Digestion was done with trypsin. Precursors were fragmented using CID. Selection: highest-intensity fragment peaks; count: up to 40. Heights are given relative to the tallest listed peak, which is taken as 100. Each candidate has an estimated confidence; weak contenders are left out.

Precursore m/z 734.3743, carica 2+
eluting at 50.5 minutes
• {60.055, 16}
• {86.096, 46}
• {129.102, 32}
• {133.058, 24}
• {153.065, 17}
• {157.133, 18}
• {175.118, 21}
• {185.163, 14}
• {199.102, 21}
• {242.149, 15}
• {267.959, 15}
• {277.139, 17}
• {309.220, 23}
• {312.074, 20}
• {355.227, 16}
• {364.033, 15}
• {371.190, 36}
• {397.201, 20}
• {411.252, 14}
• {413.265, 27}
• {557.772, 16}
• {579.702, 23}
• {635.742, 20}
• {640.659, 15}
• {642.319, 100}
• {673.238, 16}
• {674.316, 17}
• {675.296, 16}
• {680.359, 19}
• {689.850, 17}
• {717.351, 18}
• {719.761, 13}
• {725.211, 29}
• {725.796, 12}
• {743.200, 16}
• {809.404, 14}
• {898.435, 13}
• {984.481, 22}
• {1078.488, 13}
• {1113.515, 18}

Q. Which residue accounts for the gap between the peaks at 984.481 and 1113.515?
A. The residue mass of glutamate (E) is 129.043, which matches the gap of 129.034.

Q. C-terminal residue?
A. That is arginine (R).

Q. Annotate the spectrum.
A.
86.096,immonium L/I
157.133,a2
175.118,y1
242.149,b3
355.227,b4
411.252,y3
642.319,y11(2+)
689.850,y12-H2O(2+)
984.481,y8
1113.515,y9

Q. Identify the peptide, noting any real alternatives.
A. ALGLESDEEIVHR
Assignment confidence: near certain

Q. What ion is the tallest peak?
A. The m/z 642.319 peak is y11(2+), meaning the last 11 residues (GLESDEEIVHR), charge 2+.

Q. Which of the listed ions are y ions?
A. y1, y3, y8, y9 and y11.

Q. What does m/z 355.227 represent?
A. Peak at m/z 355.227, assigned b4: the first 4 residues (ALGL), charge 1+.